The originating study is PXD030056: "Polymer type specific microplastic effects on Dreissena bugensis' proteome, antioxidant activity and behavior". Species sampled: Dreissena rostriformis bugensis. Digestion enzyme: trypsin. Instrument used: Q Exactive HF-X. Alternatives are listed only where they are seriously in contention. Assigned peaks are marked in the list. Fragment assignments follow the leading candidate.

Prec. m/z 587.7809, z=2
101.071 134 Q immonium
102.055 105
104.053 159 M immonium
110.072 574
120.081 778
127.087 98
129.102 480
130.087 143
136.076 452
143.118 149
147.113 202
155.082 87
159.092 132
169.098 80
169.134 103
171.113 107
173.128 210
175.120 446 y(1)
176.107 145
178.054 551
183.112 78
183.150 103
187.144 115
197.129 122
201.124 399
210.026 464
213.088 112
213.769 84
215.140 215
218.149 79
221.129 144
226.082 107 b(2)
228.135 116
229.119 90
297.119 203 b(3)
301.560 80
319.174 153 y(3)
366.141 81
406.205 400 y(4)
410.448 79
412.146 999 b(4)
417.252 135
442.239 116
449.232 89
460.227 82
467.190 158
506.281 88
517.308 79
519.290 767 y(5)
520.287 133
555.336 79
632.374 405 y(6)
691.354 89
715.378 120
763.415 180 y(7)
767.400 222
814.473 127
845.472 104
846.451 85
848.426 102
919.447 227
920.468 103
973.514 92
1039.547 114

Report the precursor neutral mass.
1173.547 Da, the result of (m/z minus 1.00728) times 2.

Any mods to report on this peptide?
Affirmative: cyclisation to pyroglutamate on the N-terminus.

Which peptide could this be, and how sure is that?
* [Gln->pyro-Glu]-QNADMIISGSR | 99%

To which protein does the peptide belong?
UspA domain-containing protein (DPMN_108951, A0A9D4K9E3, Dreissena polymorpha), residues 114 to 124; number of other genes with the same peptide: 1.